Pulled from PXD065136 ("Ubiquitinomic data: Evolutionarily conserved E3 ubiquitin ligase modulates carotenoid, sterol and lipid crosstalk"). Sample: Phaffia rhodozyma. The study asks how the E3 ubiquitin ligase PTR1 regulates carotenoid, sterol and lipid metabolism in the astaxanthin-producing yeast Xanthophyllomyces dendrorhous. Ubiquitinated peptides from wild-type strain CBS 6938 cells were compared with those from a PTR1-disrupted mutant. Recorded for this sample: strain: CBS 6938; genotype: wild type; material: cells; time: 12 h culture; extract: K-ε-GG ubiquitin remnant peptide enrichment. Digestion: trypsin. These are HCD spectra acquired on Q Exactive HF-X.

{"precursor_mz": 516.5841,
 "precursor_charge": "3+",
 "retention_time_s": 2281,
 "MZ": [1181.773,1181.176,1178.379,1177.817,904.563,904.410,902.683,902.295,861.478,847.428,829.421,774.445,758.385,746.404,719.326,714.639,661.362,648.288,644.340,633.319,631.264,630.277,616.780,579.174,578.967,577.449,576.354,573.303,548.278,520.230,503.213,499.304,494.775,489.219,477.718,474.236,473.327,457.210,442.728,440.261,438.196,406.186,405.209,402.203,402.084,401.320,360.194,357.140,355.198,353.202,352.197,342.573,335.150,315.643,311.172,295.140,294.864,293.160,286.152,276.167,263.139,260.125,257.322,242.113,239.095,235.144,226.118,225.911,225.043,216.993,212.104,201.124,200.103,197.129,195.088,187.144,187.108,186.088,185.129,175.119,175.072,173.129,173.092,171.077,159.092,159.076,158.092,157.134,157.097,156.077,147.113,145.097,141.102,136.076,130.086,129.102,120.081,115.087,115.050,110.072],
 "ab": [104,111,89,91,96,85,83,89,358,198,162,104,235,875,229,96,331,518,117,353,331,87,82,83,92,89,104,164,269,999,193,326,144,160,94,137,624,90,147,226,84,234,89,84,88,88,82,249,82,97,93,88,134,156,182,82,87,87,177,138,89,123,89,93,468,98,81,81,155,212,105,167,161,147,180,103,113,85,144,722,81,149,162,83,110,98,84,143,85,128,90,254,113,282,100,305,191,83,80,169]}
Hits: {"NPVYVAGGAAQNAC[Carbamidomethyl]R": "99%"}
Modifications: carbamidomethylation on C14; Bond coverage: 12 of 14; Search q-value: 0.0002; Observed mass: 1546.730 Da; Order taken from the database: N1-P2
Interpreted peaks: imm. Y at 136.076; y1-NH3 at 158.092; y1 at 175.119; internal AGG at 186.088; internal GAA at 200.103; b2 at 212.104; b3-H2O at 293.160; b3 at 311.172; y2 at 335.150; internal PVY at 360.194; y3 at 406.186; b4-NH3 at 457.210; b4 at 474.236; y4 at 520.230; b5 at 573.303; y5-NH3 at 631.264; b6 at 644.340; y5 at 648.288; y6 at 719.326; b8 at 758.385; b9 at 829.421; y9 at 904.410
Likely interfering peptide: TASLLSNATR, 2+, precursor 517.29. Ions: b2 at 173.092; b3 at 260.125; y2 at 276.167; y5 at 548.278; y6 at 661.362; y7 at 774.445; y8 at 861.478